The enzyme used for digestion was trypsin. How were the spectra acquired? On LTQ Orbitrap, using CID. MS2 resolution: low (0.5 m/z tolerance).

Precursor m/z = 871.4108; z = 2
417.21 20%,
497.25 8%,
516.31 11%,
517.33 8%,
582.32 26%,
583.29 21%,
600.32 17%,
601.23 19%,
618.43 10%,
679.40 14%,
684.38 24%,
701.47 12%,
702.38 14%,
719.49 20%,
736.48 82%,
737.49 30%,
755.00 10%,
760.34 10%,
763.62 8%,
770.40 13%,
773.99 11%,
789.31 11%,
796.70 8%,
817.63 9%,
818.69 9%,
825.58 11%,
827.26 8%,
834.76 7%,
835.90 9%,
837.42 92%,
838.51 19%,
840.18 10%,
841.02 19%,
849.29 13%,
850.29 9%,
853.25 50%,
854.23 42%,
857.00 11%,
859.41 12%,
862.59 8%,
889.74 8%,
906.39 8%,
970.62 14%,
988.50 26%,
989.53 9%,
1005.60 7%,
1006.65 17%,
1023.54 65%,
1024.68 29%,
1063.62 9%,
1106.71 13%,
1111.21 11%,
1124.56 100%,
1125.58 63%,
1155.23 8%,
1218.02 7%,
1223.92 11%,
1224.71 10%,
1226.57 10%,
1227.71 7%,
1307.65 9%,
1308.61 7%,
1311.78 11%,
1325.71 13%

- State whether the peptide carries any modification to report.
  Nope.

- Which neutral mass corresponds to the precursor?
  A neutral mass of 1740.807 Da follows from (m/z − 1.00728) × 2.

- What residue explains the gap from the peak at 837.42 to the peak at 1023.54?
  They sit 186.12 apart, and that matches tryptophan (W) (residue mass 186.08).

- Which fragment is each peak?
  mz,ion
417.21,y3 +QNR
516.31,y4 +V
679.40,y5 +Y
736.48,y6 +G
837.42,y7 +T
1023.54,y8 +W
1124.56,y9 +T
618.43,b6
1063.62,b10
1226.57,b11 +Y
1325.71,b12 +V
1005.60,y8-H2O
600.32,b6-H2O
601.23,b6-NH3
702.38,b7-NH3
988.50,b9-H2O
1307.65,b12-H2O
862.59,prec-H2O 2+
737.49,y6 isotope
838.51,y7 isotope
989.53,b9-H2O isotope
1024.68,y8 isotope
1125.58,y9 isotope
1227.71,b11 isotope

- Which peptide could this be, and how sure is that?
  NTESSVTWTGYVQNR
Chance of being right: 99%

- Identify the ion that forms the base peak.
  For m/z 1124.56, the assignment is y9: the last 9 residues (TWTGYVQNR), charge 1+.